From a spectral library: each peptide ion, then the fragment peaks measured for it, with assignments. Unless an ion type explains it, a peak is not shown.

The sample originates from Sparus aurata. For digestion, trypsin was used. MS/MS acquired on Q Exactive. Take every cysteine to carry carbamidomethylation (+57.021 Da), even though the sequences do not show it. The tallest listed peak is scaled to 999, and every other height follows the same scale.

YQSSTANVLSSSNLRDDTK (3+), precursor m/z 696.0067
147.112	371	y1
173.091	155	y3-18^2
230.149	111	y2-18
248.159	613	y2
275.101	318	b2-17
287.134	113	internal TAN
292.128	723	b2
379.159	137	b3
561.770	125	y10^2
618.312	131	y11^2
618.814	167	y11^2 M+1
724.869	156	y13^2
760.384	147	y14^2
810.909	131	y15^2
854.423	149	y16^2
897.940	798	y17^2
953.459	118	y18-17^2
1122.533	999	y10
1218.597	110	y11-17
1235.616	842	y11
1334.681	174	y12
1448.729	158	y13
Certainty: very strong, 99%

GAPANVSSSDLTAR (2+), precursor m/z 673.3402
101.071	139	a2
175.118	174	y1
226.117	148	b3
394.170	108	b5-17
460.284	117	y4
600.792	129	y12-17^2
609.302	264	y12^2
749.372	205	y7
836.404	999	y8
935.475	216	y9
1049.516	227	y10
1120.553	207	y11
Certainty: very strong, 99%